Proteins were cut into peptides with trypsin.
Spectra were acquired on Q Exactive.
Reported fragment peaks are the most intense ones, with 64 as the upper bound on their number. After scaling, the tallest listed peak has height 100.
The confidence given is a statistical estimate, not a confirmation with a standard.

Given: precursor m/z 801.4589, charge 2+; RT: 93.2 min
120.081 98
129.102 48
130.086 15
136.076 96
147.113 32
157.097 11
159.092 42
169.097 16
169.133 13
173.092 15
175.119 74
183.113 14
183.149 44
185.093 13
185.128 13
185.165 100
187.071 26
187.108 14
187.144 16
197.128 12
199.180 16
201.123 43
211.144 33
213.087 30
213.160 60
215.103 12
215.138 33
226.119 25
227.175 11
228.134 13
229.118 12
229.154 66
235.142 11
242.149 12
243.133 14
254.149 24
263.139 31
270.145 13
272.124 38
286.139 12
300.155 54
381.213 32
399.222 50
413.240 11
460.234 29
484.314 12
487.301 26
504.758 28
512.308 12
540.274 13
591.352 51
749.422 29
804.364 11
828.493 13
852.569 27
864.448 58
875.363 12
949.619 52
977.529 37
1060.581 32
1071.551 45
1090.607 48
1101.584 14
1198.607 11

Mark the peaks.
147.113 is y1+ | 381.213 is y3+ | 591.352 is y5+ | 749.422 is y7+ | 864.448 is y8+ | 977.529 is y9+ | 1090.607 is y10+ | 213.160 is b2+ | 399.222 is b4+ | 512.308 is b5+ | 129.102 is y1-H2O+ | 130.086 is y1-NH3+ | 185.165 is a2+ | 484.314 is a5+ | 286.139 is int. IDG | 300.155 is int. IEG | 413.240 is int. IEGI | 120.081 is Imm-F

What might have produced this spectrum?
VIEGIIIDGTPIFSK - very high, 99%

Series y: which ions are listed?
y1, y3, y5, y7, y8, y9 and y10.

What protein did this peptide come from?
Cyclic nucleotide-binding domain-containing protein (PANT1444_LOCUS20188, A0A7S0I3S2), residues 97 to 111.

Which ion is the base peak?
m/z 185.165, ion a2+, the first 2 residues (VI), charge 1+, minus CO.

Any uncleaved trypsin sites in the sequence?
None were missed.